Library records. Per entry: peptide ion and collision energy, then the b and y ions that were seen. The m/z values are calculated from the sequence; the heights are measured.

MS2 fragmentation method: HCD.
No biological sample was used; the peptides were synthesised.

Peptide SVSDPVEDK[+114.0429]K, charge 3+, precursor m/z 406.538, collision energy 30
[147.113,10] = y1;
[187.108,37] = b2;
[274.140,2] = b3;
[389.167,16] = b4;
[389.251,49] = y2;
[415.224,100] = y6 2+;
[472.738,4] = y7 2+;
[486.219,15] = b5;
[504.278,26] = y3;
[585.288,2] = b6;
[633.320,86] = y4;
[732.389,30] = y5;
[829.441,28] = y6

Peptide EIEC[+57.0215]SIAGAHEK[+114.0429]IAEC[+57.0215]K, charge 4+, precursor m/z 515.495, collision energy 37
[147.113,51] = y1;
[243.134,28] = b2;
[307.143,76] = y2;
[372.177,18] = b3;
[436.186,15] = y3;
[507.223,41] = y4;
[564.777,43] = y8 2+;
[600.296,21] = y9 2+;
[619.239,6] = b5;
[620.307,23] = y5;
[628.806,39] = y10 2+;
[664.325,100] = y11 2+;
[720.867,7] = y12 2+;
[764.383,7] = y13 2+;
[862.445,22] = y6;
[991.488,24] = y7;
[1128.547,7] = y8

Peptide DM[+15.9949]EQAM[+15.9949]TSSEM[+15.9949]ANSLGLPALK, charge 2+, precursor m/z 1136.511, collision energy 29
[147.113,4] = y1;
[260.197,8] = y2;
[263.070,14] = b2;
[331.234,3] = y3;
[392.112,9] = b3;
[428.287,100] = y4;
[520.171,12] = b4;
[541.371,7] = y5;
[591.208,18] = b5;
[598.392,28] = y6;
[711.476,5] = y7;
[738.243,7] = b6;
[798.508,10] = y8;
[839.291,5] = b7;
[912.551,7] = y9;
[983.588,6] = y10;
[1005.480,2] = y19 2+;
[1130.624,7] = y11;
[1259.666,5] = y12;
[1346.698,5] = y13;
[1433.730,8] = y14;
[1534.778,4] = y15

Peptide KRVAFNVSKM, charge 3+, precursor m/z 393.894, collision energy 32
[150.058,59] = y1;
[192.640,6] = b3 2+;
[228.158,6] = b4 2+;
[278.153,62] = y2;
[285.203,16] = b2;
[301.692,12] = b5 2+;
[358.714,19] = b6 2+;
[365.185,100] = y3;
[384.272,9] = b3;
[455.309,53] = b4;
[464.254,34] = y4;
[578.297,16] = y5;
[602.377,56] = b5;
[716.420,72] = b6;
[815.489,6] = b7;
[902.521,6] = b8

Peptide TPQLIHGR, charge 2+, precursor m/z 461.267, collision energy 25
[175.119,11] = y1;
[199.108,12] = b2;
[232.140,12] = y2;
[327.166,7] = b3;
[362.217,23] = y6 2+;
[369.199,23] = y3;
[410.743,100] = y7 2+;
[440.250,16] = b4;
[482.283,37] = y4;
[553.334,4] = b5;
[595.367,37] = y5;
[690.393,3] = b6;
[723.426,37] = y6;
[820.479,3] = y7

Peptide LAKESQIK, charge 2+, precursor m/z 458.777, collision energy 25
[147.113,38] = y1;
[185.128,19] = b2;
[260.197,5] = y2;
[366.716,100] = y6 2+;
[402.235,62] = y7 2+;
[442.266,5] = b4;
[475.287,14] = y4;
[604.330,43] = y5;
[657.357,10] = b6;
[732.425,52] = y6;
[770.441,10] = b7;
[803.462,24] = y7

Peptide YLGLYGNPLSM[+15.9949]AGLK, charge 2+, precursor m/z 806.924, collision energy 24
[147.113,7] = y1;
[260.197,3] = y2;
[277.155,32] = b2;
[317.218,9] = y3;
[334.176,73] = b3;
[388.255,7] = y4;
[416.733,2] = y8 2+;
[447.260,34] = b4;
[535.291,6] = y5;
[583.797,16] = y11 2+;
[610.324,18] = b5;
[622.323,18] = y6;
[640.339,10] = y12 2+;
[667.345,7] = b6;
[668.850,29] = y13 2+;
[725.392,11] = y14 2+;
[735.407,4] = y7;
[781.388,11] = b7;
[832.460,100] = y8;
[878.441,1] = b8;
[946.503,22] = y9;
[991.525,3] = b9;
[1003.524,93] = y10;
[1166.587,91] = y11;
[1279.672,5] = y12;
[1296.629,2] = b12;
[1336.693,37] = y13;
[1466.735,2] = b14

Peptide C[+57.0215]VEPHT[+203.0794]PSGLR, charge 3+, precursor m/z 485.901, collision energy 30
[175.119,8] = y1;
[260.106,63] = b2;
[265.158,18] = y5 2+;
[312.134,8] = b5 2+;
[389.149,34] = b3;
[432.257,6] = y4;
[485.751,21] = y7 2+;
[529.309,100] = y5

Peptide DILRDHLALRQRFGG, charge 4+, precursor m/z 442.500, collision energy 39
[133.061,14] = y2;
[229.118,8] = b2;
[280.129,3] = y3;
[360.699,2] = y6 2+;
[375.698,4] = b6 2+;
[385.556,7] = y10 3+;
[417.241,7] = y7 2+;
[423.899,2] = y11 3+;
[432.240,2] = b7 2+;
[436.230,7] = y4;
[452.759,54] = y8 2+;
[475.932,15] = y12 3+;
[498.303,8] = b4;
[509.301,59] = y9 2+;
[513.627,100] = y13 3+;
[545.646,3] = b13 3+;
[551.322,10] = y14 3+;
[564.289,17] = y5;
[577.831,48] = y10 2+;
[613.330,13] = b5;
[635.344,24] = y11 2+;
[750.389,8] = b6

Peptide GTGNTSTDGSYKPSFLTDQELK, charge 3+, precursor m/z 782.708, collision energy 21
[147.113,3] = y1;
[159.076,27] = b2;
[260.197,7] = y2;
[330.141,17] = b4;
[431.188,17] = b5;
[517.298,7] = y4;
[585.257,7] = b12 2+;
[589.309,37] = y10 2+;
[653.356,13] = y11 2+;
[733.373,17] = y6;
[734.295,7] = b8;
[734.888,7] = y12 2+;
[778.404,7] = y13 2+;
[806.914,33] = y14 2+;
[846.457,10] = y7;
[864.428,30] = y15 2+;
[914.952,47] = y16 2+;
[958.468,100] = y17 2+;
[993.525,7] = y8;
[1008.992,57] = y18 2+;
[1041.412,3] = b11;
[1043.964,3] = b20 2+;
[1066.013,13] = y19 2+;
[1094.524,60] = y20 2+;
[1169.507,7] = b12;
[1177.610,27] = y10

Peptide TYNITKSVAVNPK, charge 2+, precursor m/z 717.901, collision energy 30
[147.113,7] = y1;
[244.166,54] = y2;
[265.118,100] = b2;
[358.208,41] = y3;
[421.758,1] = y8 2+;
[457.277,19] = y4;
[472.282,2] = y9 2+;
[528.314,29] = y5;
[528.824,5] = y10 2+;
[585.846,54] = y11 2+;
[627.382,22] = y6;
[667.377,6] = y12 2+;
[714.414,87] = y7;
[721.388,9] = b6;
[808.420,4] = b7;
[907.488,3] = b8;
[943.557,3] = y9;
[978.525,3] = b9;
[1077.594,5] = b10;
[1170.684,35] = y11;
[1191.637,3] = b11

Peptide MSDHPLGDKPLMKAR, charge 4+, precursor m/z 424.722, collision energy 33
[175.119,26] = y1;
[219.080,2] = b2;
[246.156,11] = y2;
[309.691,2] = y5 2+;
[358.218,48] = y6 2+;
[374.251,21] = y3;
[409.241,13] = y11 3+;
[422.265,21] = y7 2+;
[454.927,14] = y12 3+;
[471.166,3] = b4;
[479.779,2] = y8 2+;
[493.270,5] = y13 3+;
[505.292,59] = y4;
[508.289,27] = y9 2+;
[522.280,28] = y14 3+;
[564.832,29] = y10 2+;
[613.358,90] = y11 2+;
[618.376,35] = y5;
[715.428,100] = y6;
[843.523,10] = y7;
[958.550,2] = y8;
[1015.572,13] = y9;
[1128.656,4] = y10

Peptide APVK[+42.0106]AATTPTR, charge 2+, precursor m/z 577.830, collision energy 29
[169.097,29] = b2;
[175.119,5] = y1;
[268.166,12] = b3;
[373.219,17] = y3;
[438.271,33] = b4;
[444.251,11] = y8 2+;
[474.267,12] = y4;
[493.785,11] = y9 2+;
[509.308,19] = b5;
[542.311,100] = y10 2+;
[575.315,26] = y5;
[580.345,8] = b6;
[646.352,49] = y6;
[681.393,2] = b7;
[717.389,94] = y7;
[782.441,2] = b8;
[887.495,62] = y8;
[986.563,30] = y9;
[1083.616,2] = y10

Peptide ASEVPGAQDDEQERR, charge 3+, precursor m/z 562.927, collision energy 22
[159.076,4] = b2;
[288.119,11] = b3;
[359.186,5] = y5 2+;
[387.187,8] = b4;
[602.271,2] = y10 2+;
[650.797,100] = y11 2+;
[700.332,8] = y12 2+;
[764.853,9] = y13 2+;
[808.369,2] = y14 2+